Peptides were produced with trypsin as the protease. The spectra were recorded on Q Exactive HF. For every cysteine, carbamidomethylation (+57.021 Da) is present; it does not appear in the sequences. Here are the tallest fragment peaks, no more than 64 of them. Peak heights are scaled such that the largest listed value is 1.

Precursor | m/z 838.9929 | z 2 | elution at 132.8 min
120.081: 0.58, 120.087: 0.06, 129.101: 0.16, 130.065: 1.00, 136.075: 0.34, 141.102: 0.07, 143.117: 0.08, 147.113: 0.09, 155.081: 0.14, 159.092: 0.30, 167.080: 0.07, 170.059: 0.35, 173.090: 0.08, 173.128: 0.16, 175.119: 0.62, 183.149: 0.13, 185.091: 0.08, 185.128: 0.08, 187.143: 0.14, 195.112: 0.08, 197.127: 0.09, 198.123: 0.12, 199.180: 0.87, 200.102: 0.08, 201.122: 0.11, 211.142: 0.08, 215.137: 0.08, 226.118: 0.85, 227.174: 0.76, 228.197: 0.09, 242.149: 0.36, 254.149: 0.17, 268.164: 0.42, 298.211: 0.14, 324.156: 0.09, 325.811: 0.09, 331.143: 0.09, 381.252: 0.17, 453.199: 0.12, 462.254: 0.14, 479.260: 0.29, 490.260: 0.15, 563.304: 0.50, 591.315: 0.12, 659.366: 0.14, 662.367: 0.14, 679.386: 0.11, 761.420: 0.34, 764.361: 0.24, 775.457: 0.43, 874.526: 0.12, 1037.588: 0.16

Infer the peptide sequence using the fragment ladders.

The precursor is at m/z 838.9929, its charge is 2+, and its neutral mass is 1675.971 Da.

Take water plus a proton (19.018) as the start and read the y series from the C-terminus:
y1 147.113: +128.095 = K
y 462.254: +315.141 = tentatively E + W, order unknown
y 563.304: +101.050 = T
y 662.367: +99.063 = V
y 775.457: +113.090 = L/I
y 874.526: +99.069 = V
y 1037.588: +163.062 = Y
Last y ion to MH+: 639.39 = a gap, not read here

b series, N-terminal end first, starting from the mass of a proton (1.007):
b2 227.174: +226.167 = perhaps L/I + L/I
b3 298.211: +71.037 = A

b 298.211 plus y 1037.588 differs from the neutral mass plus two protons by 342.19 = tentatively R + W, order unknown

Partial sequence: <gap 226.167>A<gap 342.19>YVLVT<gap 315.141>K. L is written for L/I.

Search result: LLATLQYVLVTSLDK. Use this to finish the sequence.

LL weighs 226.168, for the gap of 226.167.
TLQ weighs 342.190, for the gap of 342.19.
SLD weighs 315.143, for the gap of 315.141.
Its calculated mass is 1675.976 Da, and the precursor gives 1675.971.

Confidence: 99%
Fragment ions: 129.101 y1-18, 136.075 imm Y, 147.113 y1, 199.180 a2, 227.174 b2, 298.211 b3, 381.252 b4-18, 462.254 y4, 563.304 y5, 662.367 y6, 775.457 y7, 874.526 y8, 1037.588 y9